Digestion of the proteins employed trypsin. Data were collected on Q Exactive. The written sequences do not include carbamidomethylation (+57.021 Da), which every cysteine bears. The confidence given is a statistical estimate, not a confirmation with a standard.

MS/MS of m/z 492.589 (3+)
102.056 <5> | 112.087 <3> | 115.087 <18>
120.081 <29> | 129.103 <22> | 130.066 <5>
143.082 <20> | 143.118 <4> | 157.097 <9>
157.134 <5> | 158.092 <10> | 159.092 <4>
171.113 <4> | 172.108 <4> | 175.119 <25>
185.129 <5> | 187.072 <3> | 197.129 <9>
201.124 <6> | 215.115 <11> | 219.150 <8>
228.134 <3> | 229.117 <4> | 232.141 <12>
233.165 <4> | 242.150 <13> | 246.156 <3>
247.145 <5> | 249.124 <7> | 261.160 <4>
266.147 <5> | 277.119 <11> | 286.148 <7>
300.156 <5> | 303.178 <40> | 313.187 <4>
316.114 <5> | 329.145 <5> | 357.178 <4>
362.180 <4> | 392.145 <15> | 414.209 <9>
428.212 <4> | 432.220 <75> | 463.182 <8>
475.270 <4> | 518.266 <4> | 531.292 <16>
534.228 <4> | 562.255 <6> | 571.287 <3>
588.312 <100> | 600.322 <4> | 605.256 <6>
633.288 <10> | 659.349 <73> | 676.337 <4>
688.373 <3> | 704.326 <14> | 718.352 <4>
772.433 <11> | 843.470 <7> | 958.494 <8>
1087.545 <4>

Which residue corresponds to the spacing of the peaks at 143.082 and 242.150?
The gap amounts to 99.068; the matching residue is valine (V) at residue mass 99.068.

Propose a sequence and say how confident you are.
1. AAVFEDALAGVEAGR: 99%

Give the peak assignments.
102.056,immonium E
112.087,immonium R-NH3
115.087,a2
120.081,immonium F
129.103,internal GV-CO
143.082,b2
143.118,internal AV-CO
157.097,internal GV
157.134,internal AL-CO
158.092,y1-NH3
171.113,internal AV
175.119,y1
185.129,internal AL
187.072,internal DA
201.124,internal VE-CO
215.115,y2-NH3
219.150,internal VF-CO
228.134,internal AGV
229.117,internal VE
232.141,y2
242.150,b3
247.145,internal VF
249.124,internal FE-CO
266.147,y5++
277.119,internal FE
300.156,internal DAL
303.178,y3
313.187,internal ALAG
316.114,internal EDA
357.178,internal AGVE
392.145,internal FED
414.209,y4-H2O
432.220,y4
463.182,internal FEDA
518.266,b5
531.292,y5
571.287,y6-NH3
588.312,y6
633.288,b6
659.349,y7
704.326,b7
772.433,y8
843.470,y9
958.494,y10
1087.545,y11

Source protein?
Beta-phosphoglucomutase (pgcM, Q0RBC9), residues 195 to 209.